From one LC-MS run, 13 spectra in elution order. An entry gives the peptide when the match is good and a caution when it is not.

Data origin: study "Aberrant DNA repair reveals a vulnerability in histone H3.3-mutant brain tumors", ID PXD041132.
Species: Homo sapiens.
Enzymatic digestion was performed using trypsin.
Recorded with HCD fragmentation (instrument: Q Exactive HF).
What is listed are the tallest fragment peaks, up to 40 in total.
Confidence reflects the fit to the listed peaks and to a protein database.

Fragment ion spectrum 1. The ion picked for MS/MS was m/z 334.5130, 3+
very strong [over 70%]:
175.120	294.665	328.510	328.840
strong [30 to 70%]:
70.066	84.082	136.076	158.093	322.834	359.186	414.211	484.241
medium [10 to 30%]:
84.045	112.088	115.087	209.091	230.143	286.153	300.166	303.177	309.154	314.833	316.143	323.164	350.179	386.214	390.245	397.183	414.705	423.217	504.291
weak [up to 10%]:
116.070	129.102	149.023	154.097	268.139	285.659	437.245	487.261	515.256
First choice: QREERQR
Match confidence: 80%
Competing matches: REQERQR (confidence 10%); REQREQR (confidence 5%)
The fragments do not clearly separate these candidates.
Fragment assignments (first sequence):
ion	m/z
y1	175.120
y4 2+	294.665
prec-H2O 3+	328.510
prec-NH3 3+	328.840
y1-NH3	158.093
b3	414.211
y5 2+	359.186
b5 2+	350.179
y3 2+	230.143
Imm-R-NH3	112.088
Imm-E-H2O	84.045
y2-NH3	286.153
y2	303.177
a3	386.214
b3-NH3	397.183
y4-H2O 2+	285.659
b2-NH3	268.139

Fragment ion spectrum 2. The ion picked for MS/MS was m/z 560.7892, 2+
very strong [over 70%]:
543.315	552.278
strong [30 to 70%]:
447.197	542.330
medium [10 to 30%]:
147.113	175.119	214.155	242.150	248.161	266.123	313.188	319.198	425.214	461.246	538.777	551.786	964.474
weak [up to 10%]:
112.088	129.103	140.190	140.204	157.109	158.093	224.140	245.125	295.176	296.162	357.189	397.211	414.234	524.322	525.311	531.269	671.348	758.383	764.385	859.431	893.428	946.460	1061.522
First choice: RAEATAASTSR
Match confidence: 99%
Competing matches: none in contention
Calculated monoisotopic mass: 1119.5632 Da | Matched intensity: 32% | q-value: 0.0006
Fragment assignments:
ion	m/z
prec-NH3 2+	552.278
prec-H2O 2+	551.786
y1	175.119
y10	964.474
b7	671.348
y2-NH3	245.125
y1-H2O	157.109
y8	764.385
Imm-R-NH3	112.088
b3	357.189
b8	758.383
y1-NH3	158.093
y9	893.428
b10	946.460
b9	859.431

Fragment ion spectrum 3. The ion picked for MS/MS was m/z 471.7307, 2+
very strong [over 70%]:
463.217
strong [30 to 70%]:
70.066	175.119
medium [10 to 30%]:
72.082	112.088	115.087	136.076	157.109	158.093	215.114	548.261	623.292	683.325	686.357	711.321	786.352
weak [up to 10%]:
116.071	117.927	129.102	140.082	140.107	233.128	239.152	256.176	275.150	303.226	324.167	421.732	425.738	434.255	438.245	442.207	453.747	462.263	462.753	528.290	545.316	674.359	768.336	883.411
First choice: RYGGGGYGR
Match confidence: 99%
Competing matches: none in contention
Calculated monoisotopic mass: 941.4468 Da | Matched intensity: 58% | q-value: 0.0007
Fragment assignments:
ion	m/z
prec-NH3 2+	463.217
y1	175.119
y8	786.352
Imm-R-NH3	112.088
y1-NH3	158.093
y7	623.292
Imm-Y	136.076
b6	548.261
y1-H2O	157.109
y2-NH3	215.114
b7	711.321
a7	683.325
b8	768.336

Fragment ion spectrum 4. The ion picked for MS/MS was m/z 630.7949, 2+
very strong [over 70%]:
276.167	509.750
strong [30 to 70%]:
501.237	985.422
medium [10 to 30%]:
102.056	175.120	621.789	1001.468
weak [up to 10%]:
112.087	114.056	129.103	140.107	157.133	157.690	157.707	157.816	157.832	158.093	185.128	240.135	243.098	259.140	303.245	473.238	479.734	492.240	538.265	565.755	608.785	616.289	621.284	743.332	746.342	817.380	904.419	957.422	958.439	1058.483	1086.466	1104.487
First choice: (+42.01)-AEPGSRESETR
Match confidence: 99%
Competing matches: none in contention
Calculated monoisotopic mass: 1259.5742 Da | Matched intensity: 83% | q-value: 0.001
Fragment assignments:
ion	m/z
y9 2+	509.750
y2	276.167
b9	985.422
y9-NH3 2+	501.237
y1	175.120
Imm-E	102.056
y9-NH3	1001.468
prec-H2O 2+	621.789
a9	957.422
y4	492.240
b1	114.056
y5	621.284
b10	1086.466
y8-NH3	904.419
y1-NH3	158.093
b2	243.098
y2-NH3	259.140
y10-NH3 2+	565.755
a10	1058.483
Imm-R-NH3	112.087

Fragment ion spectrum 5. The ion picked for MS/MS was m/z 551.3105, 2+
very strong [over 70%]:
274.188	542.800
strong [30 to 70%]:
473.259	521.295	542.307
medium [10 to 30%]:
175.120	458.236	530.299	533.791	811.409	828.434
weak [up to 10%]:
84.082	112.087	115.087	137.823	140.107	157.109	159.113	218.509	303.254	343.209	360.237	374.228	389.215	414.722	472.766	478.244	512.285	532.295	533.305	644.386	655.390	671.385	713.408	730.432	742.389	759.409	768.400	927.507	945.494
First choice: SVRDVRDVR
Match confidence: 98%
Competing matches: none in contention
Calculated monoisotopic mass: 1100.6051 Da | Matched intensity: 69% | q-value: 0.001
Fragment assignments:
ion	m/z
y2	274.188
prec-NH3 2+	542.800
prec-H2O 2+	542.307
b7	828.434
b7-NH3	811.409
y1	175.120
b4	458.236
b3	343.209
y1-H2O	157.109
y5	644.386
y6	759.409
y3	389.215
a2	159.113
Imm-R-NH3	112.087
y6-NH3	742.389
b7 2+	414.722
b6	713.408
b8	927.507

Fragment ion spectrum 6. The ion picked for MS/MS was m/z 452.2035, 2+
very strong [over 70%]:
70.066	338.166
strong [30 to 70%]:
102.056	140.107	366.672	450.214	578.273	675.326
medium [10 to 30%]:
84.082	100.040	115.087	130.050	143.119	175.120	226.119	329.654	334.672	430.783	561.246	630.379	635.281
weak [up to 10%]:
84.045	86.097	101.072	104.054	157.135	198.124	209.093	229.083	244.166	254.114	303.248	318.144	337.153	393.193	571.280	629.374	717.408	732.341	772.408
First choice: (+42.01)-GEPQGSMR
Match confidence: 99%
Competing matches: none in contention
Calculated monoisotopic mass: 902.3916 Da | Matched intensity: 68% | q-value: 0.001
Fragment assignments:
ion	m/z
y6 2+	338.166
Imm-P	70.066
y6	675.326
y4	450.214
Imm-E	102.056
y5	578.273
b1	100.040
y6-NH3 2+	329.654
y1	175.120
int PQ	226.119
y5-NH3	561.246
Imm-E-H2O	84.045
Imm-M	104.054
int PQ-CO	198.124
Imm-Q	101.072
y3	393.193
b2	229.083

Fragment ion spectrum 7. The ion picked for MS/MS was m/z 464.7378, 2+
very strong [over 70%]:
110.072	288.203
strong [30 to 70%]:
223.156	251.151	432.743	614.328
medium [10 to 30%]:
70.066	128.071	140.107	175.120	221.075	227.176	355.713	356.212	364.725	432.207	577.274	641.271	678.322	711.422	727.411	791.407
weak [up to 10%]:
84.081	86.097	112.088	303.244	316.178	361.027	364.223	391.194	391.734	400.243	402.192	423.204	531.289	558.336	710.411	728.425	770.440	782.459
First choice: HLM(+15.99)QDLR
Match confidence: 99%
Competing matches: none in contention
Calculated monoisotopic mass: 927.4596 Da | Matched intensity: 59% | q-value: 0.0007
Fragment assignments:
ion	m/z
y2	288.203
Imm-H	110.072
b2	251.151
a2	223.156
y5-CH4SO	614.328
y1	175.120
b5	641.271
y6-CH4SO	727.411
b5-CH4SO	577.274
y5	678.322
y6	791.407
Imm-R-NH3	112.088
Imm-L/I	86.097
y4	531.289

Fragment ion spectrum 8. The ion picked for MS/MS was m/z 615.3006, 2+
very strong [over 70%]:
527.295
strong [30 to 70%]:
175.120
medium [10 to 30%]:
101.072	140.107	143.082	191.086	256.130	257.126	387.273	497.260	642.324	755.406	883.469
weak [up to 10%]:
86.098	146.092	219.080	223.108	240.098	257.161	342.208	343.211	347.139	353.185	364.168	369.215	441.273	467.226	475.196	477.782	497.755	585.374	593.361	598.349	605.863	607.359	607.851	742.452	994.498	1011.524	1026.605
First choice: SMQQLDPSPAR
Match confidence: 99%
Competing matches: none in contention
Calculated monoisotopic mass: 1228.5870 Da | Matched intensity: 67% | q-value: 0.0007
Fragment assignments:
ion	m/z
y5	527.295
y1	175.120
y6	642.324
Imm-Q	101.072
a2	191.086
y8	883.469
y9-H2O 2+	497.260
y7	755.406
int SPA	256.130
int QQ	257.126
b2	219.080
b3	347.139
y9	1011.524
Imm-L/I	86.098
b4	475.196
y9-NH3 2+	497.755
y3	343.211
y9-NH3	994.498
int PSPA	353.185

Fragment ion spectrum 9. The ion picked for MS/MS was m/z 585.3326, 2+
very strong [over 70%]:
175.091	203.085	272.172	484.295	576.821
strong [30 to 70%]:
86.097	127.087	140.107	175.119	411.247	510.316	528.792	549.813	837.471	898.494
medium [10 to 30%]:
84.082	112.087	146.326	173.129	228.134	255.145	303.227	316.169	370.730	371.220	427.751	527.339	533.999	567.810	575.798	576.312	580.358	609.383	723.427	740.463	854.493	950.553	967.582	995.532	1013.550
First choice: AMLNNVVRPR
Match confidence: 99%
Competing matches: none in contention
Calculated monoisotopic mass: 1168.6499 Da | Matched intensity: 72% | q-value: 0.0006
Fragment assignments:
ion	m/z
prec-NH3 2+	576.821
b2	203.085
a2	175.091
y8 2+	484.295
y2	272.172
y1	175.119
Imm-L/I	86.097
y7-NH3	837.471
y4-NH3	510.316
b8	898.494
y3-NH3	411.247
y9 2+	549.813
y8-NH3	950.553
y6-NH3	723.427
y7	854.493
y7 2+	427.751
y5-NH3	609.383
y4	527.339
Imm-R-NH3	112.087
y8	967.582
b3	316.169
y2-NH3	255.145
int LN	228.134
y6 2+	370.730

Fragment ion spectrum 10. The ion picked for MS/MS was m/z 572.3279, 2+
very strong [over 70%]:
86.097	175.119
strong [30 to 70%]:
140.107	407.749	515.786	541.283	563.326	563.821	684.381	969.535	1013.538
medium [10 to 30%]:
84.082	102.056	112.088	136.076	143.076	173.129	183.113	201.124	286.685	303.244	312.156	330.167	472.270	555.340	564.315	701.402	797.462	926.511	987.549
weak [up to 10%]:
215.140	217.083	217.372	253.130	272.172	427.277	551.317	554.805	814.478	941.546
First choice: LSELEQLRR
Match confidence: 99%
Competing matches: none in contention
Calculated monoisotopic mass: 1142.6408 Da | Matched intensity: 77% | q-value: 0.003
Fragment assignments:
ion	m/z
y1	175.119
Imm-L/I	86.097
prec-H2O 2+	563.326
y6 2+	407.749
prec-NH3 2+	563.821
y8 2+	515.786
b8	969.535
y5-NH3	684.381
y8-NH3	1013.538
b2	201.124
b3-H2O	312.156
y4 2+	286.685
y6-NH3	797.462
b3	330.167
Imm-R-NH3	112.088
y4-NH3	555.340
y7-NH3	926.511
a2	173.129
Imm-E	102.056
y7 2+	472.270
b2-H2O	183.113
y5	701.402
y3-NH3	427.277
int SE	217.083
a8	941.546

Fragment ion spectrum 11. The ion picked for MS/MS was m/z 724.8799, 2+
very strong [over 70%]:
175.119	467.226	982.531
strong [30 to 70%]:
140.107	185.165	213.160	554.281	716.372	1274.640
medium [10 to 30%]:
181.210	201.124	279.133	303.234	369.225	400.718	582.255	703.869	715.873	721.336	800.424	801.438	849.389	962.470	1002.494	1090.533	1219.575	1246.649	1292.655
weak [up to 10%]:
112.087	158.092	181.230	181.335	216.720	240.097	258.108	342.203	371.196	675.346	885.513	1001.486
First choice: VLEQLQRDYER
Match confidence: 99%
Competing matches: none in contention
Calculated monoisotopic mass: 1447.7419 Da | Matched intensity: 74% | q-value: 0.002
Fragment assignments:
ion	m/z
y3	467.226
y1	175.119
b8	982.531
y8 2+	554.281
a2	185.165
b10	1274.640
prec-NH3 2+	716.372
b2	213.160
y9-NH3	1219.575
y7-NH3	962.470
prec-H2O 2+	715.873
y6-NH3	849.389
y8-NH3	1090.533
y4	582.255
a10	1246.649
Imm-R-NH3	112.087
y10 2+	675.346
y1-NH3	158.092
int EQ	258.108
int EQ-H2O	240.097
int LEQ	371.196
b3	342.203

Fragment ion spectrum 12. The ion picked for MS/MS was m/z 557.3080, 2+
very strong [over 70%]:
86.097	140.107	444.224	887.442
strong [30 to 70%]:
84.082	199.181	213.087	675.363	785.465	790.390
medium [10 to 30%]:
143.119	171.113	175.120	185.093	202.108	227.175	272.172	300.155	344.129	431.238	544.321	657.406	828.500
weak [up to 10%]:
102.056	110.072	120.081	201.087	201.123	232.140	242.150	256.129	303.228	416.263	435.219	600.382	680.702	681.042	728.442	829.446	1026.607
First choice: ILPDMLQQR
Match confidence: 99%
Competing matches: none in contention
Calculated monoisotopic mass: 1112.6012 Da | Matched intensity: 59% | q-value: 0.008
Fragment assignments:
ion	m/z
y7	887.442
y7 2+	444.224
Imm-L/I	86.097
a2	199.181
y5	675.363
y6	790.390
int PD	213.087
y4	544.321
y1	175.120
int PD-CO	185.093
b2	227.175
y3	431.238
int PDM	344.129
int LQ	242.150
y7-H2O 2+	435.219

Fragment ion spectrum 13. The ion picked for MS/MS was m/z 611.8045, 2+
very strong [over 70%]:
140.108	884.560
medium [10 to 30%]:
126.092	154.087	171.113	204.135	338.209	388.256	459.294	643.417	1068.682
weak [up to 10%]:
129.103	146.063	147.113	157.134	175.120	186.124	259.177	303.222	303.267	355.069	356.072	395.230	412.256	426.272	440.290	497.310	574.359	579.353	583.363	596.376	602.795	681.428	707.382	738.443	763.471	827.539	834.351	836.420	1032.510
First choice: (+42.01)-MGREFGNLTR
Match confidence: 90%
Competing matches: none in contention
Calculated monoisotopic mass: 1221.5924 Da | Matched intensity: 6% | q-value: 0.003
Fragment assignments:
ion	m/z
y1	175.120
y9-NH3	1032.510
b7	834.351
y7	836.420
prec-H2O 2+	602.795
a1	146.063
y6	707.382